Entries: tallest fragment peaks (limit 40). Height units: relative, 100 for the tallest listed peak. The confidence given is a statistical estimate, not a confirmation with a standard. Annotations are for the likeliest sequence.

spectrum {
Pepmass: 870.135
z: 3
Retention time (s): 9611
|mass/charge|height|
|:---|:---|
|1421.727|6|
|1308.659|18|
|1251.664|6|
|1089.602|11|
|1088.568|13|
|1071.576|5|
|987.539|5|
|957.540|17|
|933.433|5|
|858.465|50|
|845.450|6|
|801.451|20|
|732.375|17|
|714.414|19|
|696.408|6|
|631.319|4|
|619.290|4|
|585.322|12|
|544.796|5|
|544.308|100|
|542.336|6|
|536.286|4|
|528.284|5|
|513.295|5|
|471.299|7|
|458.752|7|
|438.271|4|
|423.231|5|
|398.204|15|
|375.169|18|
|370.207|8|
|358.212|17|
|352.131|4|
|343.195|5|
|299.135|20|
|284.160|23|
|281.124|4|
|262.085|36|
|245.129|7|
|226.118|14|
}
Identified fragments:
mz,ion
544.308,y5
714.414,y7 +GL
801.451,y8 +S
858.465,y9 +G
957.540,y10 +V
544.796,y11++ +M
1251.664,y12 +Y
1308.659,y13 +G
1421.727,y14 +L
262.085,b2 +TC(cam)
375.169,b3 +L
619.290,b5 +PF
732.375,b6 +L
845.450,b7 +L
987.539,b9 +AA
1088.568,b10 +T
343.195,y3-NH3
696.408,y7-H2O
536.286,y11-NH3++
245.129,int PF
281.124,int PSN-H2O
299.135,int PSN
352.131,int GYM
358.212,int LPF
398.204,int PSNV
471.299,int LPFL
542.336,int PFLLA
Plausible peptides:
#1 TC(cam)LPFLLAATVLGYMVGSGLPSNVK (0.99)
Modified residues: carbamidomethylation on C2
Molecular formula: C119H194N28O33S2
Explained intensity: 80%
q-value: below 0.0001
Precursor neutral mass: 2607.383 Da
Residues the ladder does not order: T1-C2, P4-F5, G19-L20, P21-K25

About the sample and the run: Sample origin: Glycine max. The sample: material: leaf; setting: growth chamber, vermiculite; time: 28 days after planting. Peptides were generated by digestion with trypsin. Recorded on Q Exactive HF.